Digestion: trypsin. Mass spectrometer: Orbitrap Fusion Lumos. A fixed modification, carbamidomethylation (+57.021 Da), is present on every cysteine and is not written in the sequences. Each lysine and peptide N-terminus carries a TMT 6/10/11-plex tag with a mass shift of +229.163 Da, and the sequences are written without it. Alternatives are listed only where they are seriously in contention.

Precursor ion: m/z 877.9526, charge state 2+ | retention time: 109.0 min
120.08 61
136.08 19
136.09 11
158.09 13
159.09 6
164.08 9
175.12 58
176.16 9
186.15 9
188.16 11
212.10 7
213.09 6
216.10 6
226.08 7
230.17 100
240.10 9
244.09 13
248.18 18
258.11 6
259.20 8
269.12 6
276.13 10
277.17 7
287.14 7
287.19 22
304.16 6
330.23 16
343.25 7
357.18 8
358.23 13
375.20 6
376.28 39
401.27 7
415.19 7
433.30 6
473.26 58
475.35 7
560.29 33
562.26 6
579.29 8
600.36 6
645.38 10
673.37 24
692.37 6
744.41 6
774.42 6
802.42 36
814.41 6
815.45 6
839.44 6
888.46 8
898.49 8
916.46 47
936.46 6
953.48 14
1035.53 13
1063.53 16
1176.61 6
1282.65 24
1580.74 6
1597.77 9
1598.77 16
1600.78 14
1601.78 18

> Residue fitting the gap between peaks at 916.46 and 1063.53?
Gap 147.07: phenylalanine (F), residue mass 147.07.

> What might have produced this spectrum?
GADSLENFLFQER - almost certain

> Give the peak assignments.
[(230.17, "intact tag"), (120.08, "Imm-F"), (175.12, "y_1+"), (473.26, "b_3+"), (916.46, "b_7+"), (802.42, "b_6+"), (560.29, "b_4+"), (1282.65, "y_10+"), (673.37, "b_5+"), (287.19, "b_1+"), (1063.53, "b_8+"), (330.23, "a_2+"), (953.48, "y_7+"), (158.09, "y_1-NH3+"), (358.23, "b_2+"), (1035.53, "a_8+"), (244.09, "int EN"), (645.38, "a_5+"), (276.13, "int FQ"), (240.10, "int QE-H2O"), (357.18, "int LEN"), (259.20, "a_1+"), (888.46, "a_7+"), (579.29, "y_4+"), (226.08, "int EN-H2O"), (287.14, "y_2-NH3+"), (415.19, "y_3-NH3+"), (692.37, "y_5+"), (375.20, "int NFL"), (258.11, "int QE"), (562.26, "y_4-NH3+"), (936.46, "y_7-NH3+"), (839.44, "y_6+"), (304.16, "y_2+"), (216.10, "int EN-CO"), (774.42, "a_6+"), (1176.61, "b_9+")]

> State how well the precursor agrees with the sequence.
Calc. m/z 877.9492, error +3.9 ppm.

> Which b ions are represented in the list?
b1, b2, b3, b4, b5, b6, b7, b8 and b9.